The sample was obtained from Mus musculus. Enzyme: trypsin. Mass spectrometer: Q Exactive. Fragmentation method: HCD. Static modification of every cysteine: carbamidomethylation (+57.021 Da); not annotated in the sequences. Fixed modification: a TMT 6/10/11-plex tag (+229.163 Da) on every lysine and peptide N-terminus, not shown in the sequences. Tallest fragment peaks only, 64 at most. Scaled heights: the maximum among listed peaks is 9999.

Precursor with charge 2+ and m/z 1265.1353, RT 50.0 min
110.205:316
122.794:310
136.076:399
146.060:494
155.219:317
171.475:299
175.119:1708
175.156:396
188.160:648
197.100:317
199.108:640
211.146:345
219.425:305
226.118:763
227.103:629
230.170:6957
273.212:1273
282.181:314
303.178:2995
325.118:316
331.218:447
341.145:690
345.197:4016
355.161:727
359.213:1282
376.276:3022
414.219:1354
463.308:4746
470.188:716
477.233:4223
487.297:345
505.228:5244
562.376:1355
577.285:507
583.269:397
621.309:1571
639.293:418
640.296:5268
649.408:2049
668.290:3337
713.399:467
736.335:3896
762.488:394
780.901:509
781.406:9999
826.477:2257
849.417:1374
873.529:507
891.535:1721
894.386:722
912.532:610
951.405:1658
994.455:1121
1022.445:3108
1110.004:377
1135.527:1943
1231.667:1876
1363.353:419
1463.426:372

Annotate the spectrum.
| m/z | ion |
|---|---|
| 376.276 | y1 +K |
| 463.308 | y2 +S |
| 562.376 | y3 +V |
| 649.408 | y4 +S |
| 762.488 | y5 +L |
| 891.535 | y6 +E |
| 1231.667 | y9 +PQD |
| 345.197 | b1 +D |
| 505.228 | b2 +C |
| 668.290 | b3 +Y |
| 894.386 | b5 +PE |
| 951.405 | b6 +G |
| 1022.445 | b7 +A |
| 1135.527 | b8 +I |
| 873.529 | y6-18 |
| 477.233 | a2 |
| 640.296 | a3 |
| 994.455 | a7 |
| 199.108 | int. PE-28 |
| 226.118 | int. PQ |
| 227.103 | int. PE |
| 341.145 | int. PQD |
| 355.161 | int. PEGA |
| 470.188 | int. PQDE |
| 583.269 | int. PQDEL |
| 136.076 | Imm-Y |
| 230.170 | intact tag |

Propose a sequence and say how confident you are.
DCYPEGAIYPQDELSVSK (firm)

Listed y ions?
y1, y2, y3, y4, y5, y6 and y9.

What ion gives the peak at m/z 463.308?
The peak at m/z 463.308 belongs to y2, i.e. the last 2 residues (SK), charge 1+.

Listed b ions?
b1, b2, b3, b5, b6, b7 and b8.